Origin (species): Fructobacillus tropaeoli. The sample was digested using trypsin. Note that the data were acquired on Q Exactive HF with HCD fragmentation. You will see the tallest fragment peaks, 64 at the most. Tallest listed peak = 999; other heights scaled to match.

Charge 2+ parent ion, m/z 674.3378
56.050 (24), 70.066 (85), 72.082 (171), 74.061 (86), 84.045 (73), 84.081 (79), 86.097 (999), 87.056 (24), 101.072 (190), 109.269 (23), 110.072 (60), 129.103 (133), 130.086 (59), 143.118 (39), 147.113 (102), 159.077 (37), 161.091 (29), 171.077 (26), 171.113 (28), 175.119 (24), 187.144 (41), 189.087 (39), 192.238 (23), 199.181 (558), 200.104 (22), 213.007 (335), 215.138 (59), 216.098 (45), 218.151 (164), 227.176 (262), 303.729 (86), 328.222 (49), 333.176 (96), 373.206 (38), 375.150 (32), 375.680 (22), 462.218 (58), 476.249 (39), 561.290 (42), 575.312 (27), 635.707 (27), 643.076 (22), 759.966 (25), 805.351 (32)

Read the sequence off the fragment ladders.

The precursor sits at m/z 674.3378 with charge 2+, so the neutral mass is 1346.661 Da.

y fragments, read from the C-terminus, starting with one water and one proton (19.018):
y1 147.113: +128.095 = K
y2 218.151: +71.038 = A
y3 333.176: +115.025 = D
y4 462.218: +129.042 = E
y5 561.290: +99.072 = V
y7 805.351: +244.061 = a gap that may be D + E (this step gives no order)
From the last y ion to the intact peptide (MH+): 542.32 = residues not identified by this step

b ladder, starting at 1.007 for a proton, read from the N-terminus:
b2 227.176: +226.169 = possibly L/I + L/I
b3 328.222: +101.046 = T

The complement of y 805.351 lies 215.10 from b 328.222: a gap that may be N + T, or Q + S (this step gives no order)

Putting the steps together: {226.169}T{215.10}{244.061}VEDAK. This is not a full sequence.

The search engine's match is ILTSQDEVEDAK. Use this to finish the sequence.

226.169 Da is IL, whose residues add up to 226.168.
215.10 Da is SQ, whose residues add up to 215.091.
244.061 Da is DE, whose residues add up to 244.070.
The peptide's calculated mass is 1346.657 Da.

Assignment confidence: 99%
Ions assigned: 72.082 is V immonium, 74.061 is T immonium, 84.045 is E-H2O immonium, 84.081 is K-NH3 immonium, 86.097 is L/I immonium, 101.072 is Q immonium, 129.103 is y1-H2O, 130.086 is y1-NH3, 147.113 is y1, 161.091 is internal-TS-CO, 171.077 is internal-TS-H2O, 187.144 is internal-LT-CO, 189.087 is internal-TS, 199.181 is a2, 215.138 is internal-LT, 216.098 is internal-SQ, 218.151 is y2, 227.176 is b2, 328.222 is b3, 333.176 is y3, 462.218 is y4, 561.290 is y5, 805.351 is y7